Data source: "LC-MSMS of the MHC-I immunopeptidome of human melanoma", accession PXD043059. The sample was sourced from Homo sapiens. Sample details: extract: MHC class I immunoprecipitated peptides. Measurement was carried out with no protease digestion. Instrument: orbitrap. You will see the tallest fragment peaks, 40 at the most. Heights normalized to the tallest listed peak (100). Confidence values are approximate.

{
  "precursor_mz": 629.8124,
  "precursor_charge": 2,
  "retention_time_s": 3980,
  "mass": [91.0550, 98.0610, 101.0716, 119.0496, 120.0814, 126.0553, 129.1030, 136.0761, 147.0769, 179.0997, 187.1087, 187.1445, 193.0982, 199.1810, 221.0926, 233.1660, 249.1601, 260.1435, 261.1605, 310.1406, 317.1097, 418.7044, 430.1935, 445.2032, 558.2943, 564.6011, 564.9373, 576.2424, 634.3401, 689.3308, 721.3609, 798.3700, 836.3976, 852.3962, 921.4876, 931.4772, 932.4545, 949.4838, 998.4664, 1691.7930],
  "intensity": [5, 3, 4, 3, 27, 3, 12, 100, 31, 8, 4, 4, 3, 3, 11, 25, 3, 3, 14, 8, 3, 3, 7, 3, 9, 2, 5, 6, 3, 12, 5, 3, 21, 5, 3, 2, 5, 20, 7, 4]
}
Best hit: FLMKNSDLYGA (0.99)
Chemical formula: C57H87N13O17S; Calculated monoisotopic mass: 1257.6064 Da; Error: +3.1 ppm; Matched intensity: 74%; Bond coverage: 5 of 10; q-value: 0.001; Protein match: SHC SH2 domain-binding protein 1 (SHCBP1, Q8NEM2); Precursor neutral mass: 1257.610 Da; Order not shown by the fragments: F1-L2, M3-N5, S6-D7, G10-A11
Fragment assignments:
147.08 → y2
310.14 → y3
998.47 → y9
261.16 → b2
634.34 → b5
836.40 → b7
418.70 → b7++
949.48 → b8
931.48 → b8-H2O
932.45 → b8-NH3
233.17 → a2
921.49 → a8
193.10 → internal YG-CO
221.09 → internal YG
260.14 → internal MK
317.11 → internal NSD
430.19 → internal NSDL
445.20 → internal KNSD
120.08 → Imm-F
136.08 → Imm-Y